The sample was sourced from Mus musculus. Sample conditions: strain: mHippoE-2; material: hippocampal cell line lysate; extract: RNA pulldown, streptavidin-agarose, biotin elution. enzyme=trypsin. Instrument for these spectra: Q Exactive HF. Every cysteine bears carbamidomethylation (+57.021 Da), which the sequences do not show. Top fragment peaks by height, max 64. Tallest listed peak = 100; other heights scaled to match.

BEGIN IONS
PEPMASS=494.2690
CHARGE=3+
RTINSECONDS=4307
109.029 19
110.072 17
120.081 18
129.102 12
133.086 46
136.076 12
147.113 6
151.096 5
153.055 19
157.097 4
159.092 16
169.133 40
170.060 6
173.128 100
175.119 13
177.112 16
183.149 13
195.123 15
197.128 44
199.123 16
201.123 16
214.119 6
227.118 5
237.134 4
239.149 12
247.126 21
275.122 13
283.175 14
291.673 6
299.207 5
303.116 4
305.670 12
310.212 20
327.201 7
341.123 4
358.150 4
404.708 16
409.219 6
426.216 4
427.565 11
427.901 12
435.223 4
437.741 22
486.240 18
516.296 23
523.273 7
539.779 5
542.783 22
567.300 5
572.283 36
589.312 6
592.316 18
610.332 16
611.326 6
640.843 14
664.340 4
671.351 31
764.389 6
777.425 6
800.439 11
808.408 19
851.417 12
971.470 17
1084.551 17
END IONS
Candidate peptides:
- SIPVLYHVYSFR - 99%
Elemental formula: C72H105N17O17 | Bond coverage: 9 of 11 | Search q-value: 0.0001 | Source protein: DNA-directed RNA polymerase, mitochondrial (Polrmt, Q8BKF1) | Position in protein: 573-584 | Organism: Mus musculus | Neutral mass: 1479.785 Da | Order not shown by the fragments: S1-I2, S10-F11
Fragment matches:
| m/z | ion |
|---|---|
| 173.128 | a2 |
| 197.128 | internal PV |
| 169.133 | internal PV-CO |
| 572.283 | y4 |
| 671.351 | y5 |
| 542.783 | y8^2+ |
| 310.212 | internal IPV |
| 808.408 | y6 |
| 120.081 | imm(F) |
| 486.240 | y7^2+ |
| 592.316 | y9^2+ |
| 1084.551 | y8 |
| 971.470 | y7 |
| 110.072 | imm(H) |
| 404.708 | y6^2+ |
| 201.123 | b2 |
| 610.332 | internal PVLYH |
| 640.843 | y10^2+ |
| 175.119 | y1 |
| 136.076 | imm(Y) |
| 427.901 | y10^3+ M+1 |
| 427.565 | y10^3+ |
| 409.219 | y3 |
| 237.134 | internal HV |